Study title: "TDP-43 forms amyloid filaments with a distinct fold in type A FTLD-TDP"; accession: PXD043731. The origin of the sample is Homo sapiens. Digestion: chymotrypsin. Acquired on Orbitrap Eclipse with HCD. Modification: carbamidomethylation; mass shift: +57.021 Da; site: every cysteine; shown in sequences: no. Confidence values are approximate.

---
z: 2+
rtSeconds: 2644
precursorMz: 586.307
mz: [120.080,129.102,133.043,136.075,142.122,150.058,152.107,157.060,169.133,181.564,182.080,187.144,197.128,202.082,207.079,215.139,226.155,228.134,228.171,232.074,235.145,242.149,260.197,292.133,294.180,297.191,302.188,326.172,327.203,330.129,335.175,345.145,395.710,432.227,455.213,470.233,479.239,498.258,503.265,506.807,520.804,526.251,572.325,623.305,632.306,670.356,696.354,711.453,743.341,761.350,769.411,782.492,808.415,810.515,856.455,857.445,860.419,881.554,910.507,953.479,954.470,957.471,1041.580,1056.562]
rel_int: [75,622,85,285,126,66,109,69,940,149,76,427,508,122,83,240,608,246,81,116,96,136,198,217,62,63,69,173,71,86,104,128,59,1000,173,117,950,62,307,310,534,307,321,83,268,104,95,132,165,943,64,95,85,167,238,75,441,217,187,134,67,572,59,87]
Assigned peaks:
150.058 → y1
207.079 → y2
335.175 → y3
432.227 → y4
503.265 → y5
632.306 → y6
761.350 → y7
860.419 → y8
957.471 → y9
479.239 → y9^2
215.139 → b2
743.341 → y7-H2O
470.233 → y9-H2O^2
197.128 → b2-H2O
294.180 → b3-H2O
187.144 → a2
226.155 → internal PK
297.191 → internal APK
326.172 → internal PVE
330.129 → internal EEA
455.213 → internal PVEE
526.251 → internal PVEEA
623.305 → internal PVEEAP
Proposed peptide: LTPVEEAPKGM - 99%
Modified residues: none; Elemental formula: C51H86N12O17S; Explained intensity: 52%; Backbone bonds with an ion: 9 of 10; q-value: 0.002; Order taken from the database: L1-T2